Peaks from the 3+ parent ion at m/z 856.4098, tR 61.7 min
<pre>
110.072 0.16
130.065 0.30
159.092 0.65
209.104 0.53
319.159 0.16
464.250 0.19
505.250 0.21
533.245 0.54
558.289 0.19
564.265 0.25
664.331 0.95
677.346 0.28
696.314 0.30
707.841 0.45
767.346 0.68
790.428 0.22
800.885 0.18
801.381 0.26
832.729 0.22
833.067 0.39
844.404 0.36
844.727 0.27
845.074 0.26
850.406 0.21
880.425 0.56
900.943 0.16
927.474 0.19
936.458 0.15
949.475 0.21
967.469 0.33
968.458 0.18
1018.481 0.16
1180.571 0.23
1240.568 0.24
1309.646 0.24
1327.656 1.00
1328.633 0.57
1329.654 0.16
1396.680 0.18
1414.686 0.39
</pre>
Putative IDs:
1. AHD(-18.01)GGIYAISWSPDSTHLLSASGDK - highly likely
Modified residues: dehydration on D3
Chemical formula: C113H167N31O38
Theoretical neutral mass: 2566.2088 Da
Mass error: -0.5 ppm
Cleavages seen: 15 of 24
Taxon: Homo sapiens
Observed mass: 2566.208 Da
Order not fixed by the main ion series: D3-I6, P13-D14, S15-T16, S20-S22, G23-K25
Matched peaks:
Imm-H	110.072
Imm-W	159.092
b_2	209.104
y_3	319.159
y_9(2+)	464.250
a_6	505.250
b_6	533.245
y_11(2+)	558.289
y_6	564.265
y_13(2+)	664.331
y_7	677.346
b_7	696.314
y_14(2+)	707.841
b_8	767.346
y_8	790.428
y_15(2+)	800.885
y_15(2+)+i	801.381
y_24(3+)	832.729
y_24(3+)+i	833.067
y_16(2+)	844.404
prec-H2O(3+)	850.406
b_9	880.425
y_17(2+)	900.943
y_9	927.474
y_18(2+)	936.458
b_10	967.469
b_12	1240.568
y_13-H2O	1309.646
y_13	1327.656
y_14-H2O	1396.680
y_14	1414.686

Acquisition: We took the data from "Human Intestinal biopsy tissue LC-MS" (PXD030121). The sample analysed here came from Homo sapiens. Sample details: material: colon biopsy tissue; clinical group: severe ulcerative colitis; treatment: none (no infliximab history). Protease used: trypsin. Mass spectrometer Orbitrap Exploris 480, fragmentation HCD.